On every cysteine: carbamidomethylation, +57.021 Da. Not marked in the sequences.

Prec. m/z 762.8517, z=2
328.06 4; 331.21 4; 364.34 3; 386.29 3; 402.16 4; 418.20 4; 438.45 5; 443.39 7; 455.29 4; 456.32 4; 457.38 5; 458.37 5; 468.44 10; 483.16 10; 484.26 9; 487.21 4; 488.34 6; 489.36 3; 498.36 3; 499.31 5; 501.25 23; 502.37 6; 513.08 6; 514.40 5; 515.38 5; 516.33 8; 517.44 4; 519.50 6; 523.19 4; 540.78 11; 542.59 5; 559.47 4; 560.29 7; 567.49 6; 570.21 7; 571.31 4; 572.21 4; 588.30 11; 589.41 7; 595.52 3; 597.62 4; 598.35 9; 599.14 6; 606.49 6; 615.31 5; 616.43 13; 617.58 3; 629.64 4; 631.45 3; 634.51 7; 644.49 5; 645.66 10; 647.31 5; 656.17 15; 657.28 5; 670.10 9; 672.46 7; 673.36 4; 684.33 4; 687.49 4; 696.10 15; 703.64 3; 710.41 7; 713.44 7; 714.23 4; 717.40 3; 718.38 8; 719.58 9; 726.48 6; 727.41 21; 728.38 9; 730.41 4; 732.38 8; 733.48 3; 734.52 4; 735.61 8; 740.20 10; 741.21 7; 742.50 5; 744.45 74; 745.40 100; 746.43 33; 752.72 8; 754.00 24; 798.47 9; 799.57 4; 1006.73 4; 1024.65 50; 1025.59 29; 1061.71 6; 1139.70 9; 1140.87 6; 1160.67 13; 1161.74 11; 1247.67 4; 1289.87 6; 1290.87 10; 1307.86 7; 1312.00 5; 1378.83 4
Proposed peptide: VNGDDPEACVHIAK
Probability correct: 90%
Other possibilities: n/a
Modified residues: only the fixed ones
Chemical formula: C63H101N19O23S
Error: -9.8 ppm
Bond coverage: 6 of 13
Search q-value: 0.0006
Taxon: Myxococcus xanthus
Measured neutral mass: 1523.689 Da
Residues whose order the peaks leave open: V1-D4, E7-C9, H11-A13
Annotated peaks: 1024.65: y9, 1025.59: y9 iso1, 754.00: p-18^2, 501.25: b5, 727.41: b7 or y6, 468.44: y4, 483.16: b5-18, 1139.70: y10, 598.35: b6, 798.47: b8 or y7, 567.49: y5, 1140.87: y10 iso1, 502.37: b5 iso1, 1378.83: b13, 386.29: b4

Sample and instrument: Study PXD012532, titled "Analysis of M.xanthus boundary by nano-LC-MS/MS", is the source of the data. Species of origin: Myxococcus xanthus DK 1622. Experimental condition: strain: DK1622; material: colony cells from interaction zone; medium: CTT agar (1.5%); pairing: wild type with wild type (non-boundary); genotype: wild type. Digestion protease: trypsin. These are CID spectra acquired on LTQ Orbitrap Velos. Fragments were measured at unit resolution, so match them within 0.5 m/z.